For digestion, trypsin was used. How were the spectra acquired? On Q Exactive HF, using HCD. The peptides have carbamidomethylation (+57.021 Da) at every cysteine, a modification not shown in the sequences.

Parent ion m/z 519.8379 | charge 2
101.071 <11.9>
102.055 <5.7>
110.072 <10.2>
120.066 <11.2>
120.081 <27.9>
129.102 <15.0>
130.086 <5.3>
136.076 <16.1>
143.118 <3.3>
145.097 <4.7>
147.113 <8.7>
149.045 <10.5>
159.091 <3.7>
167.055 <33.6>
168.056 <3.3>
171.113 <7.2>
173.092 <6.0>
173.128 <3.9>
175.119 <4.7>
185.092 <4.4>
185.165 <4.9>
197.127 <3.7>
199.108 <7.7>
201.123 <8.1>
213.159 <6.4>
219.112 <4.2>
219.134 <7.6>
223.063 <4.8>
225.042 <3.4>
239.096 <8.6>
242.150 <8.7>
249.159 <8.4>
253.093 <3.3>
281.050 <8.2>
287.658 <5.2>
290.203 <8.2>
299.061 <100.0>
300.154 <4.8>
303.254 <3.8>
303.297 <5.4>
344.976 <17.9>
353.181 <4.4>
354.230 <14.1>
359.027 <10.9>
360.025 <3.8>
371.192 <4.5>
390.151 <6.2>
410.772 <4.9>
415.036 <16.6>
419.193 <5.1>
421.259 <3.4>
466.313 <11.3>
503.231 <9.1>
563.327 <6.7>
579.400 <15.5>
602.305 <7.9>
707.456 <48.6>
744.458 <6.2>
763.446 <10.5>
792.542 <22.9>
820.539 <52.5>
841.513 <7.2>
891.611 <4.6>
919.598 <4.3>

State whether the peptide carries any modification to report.
No modification to report.

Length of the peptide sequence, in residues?
Its length is 9 residues.

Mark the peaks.
101.071 is immonium Q, 102.055 is y(1)-H2O, 120.066 is y(1), 201.123 is y(2)-H2O, 219.134 is y(2), 290.203 is b(5)^2, 354.230 is b(6)^2, 410.772 is b(7)^2, 466.313 is b(4), 579.400 is b(5), 707.456 is b(6), 792.542 is a(7), 820.539 is b(7), 891.611 is a(8), 919.598 is b(8)

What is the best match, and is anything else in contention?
{"RPLVLQLVT": "95%"}

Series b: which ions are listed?
b4, b5, b6, b7 and b8.

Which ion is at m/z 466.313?
Ion b(4) is the peak at m/z 466.313: the first 4 residues (RPLV), charge 1+.

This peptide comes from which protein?
Dynamin-3 (DNM3, Q9UQ16), residues 67 to 75.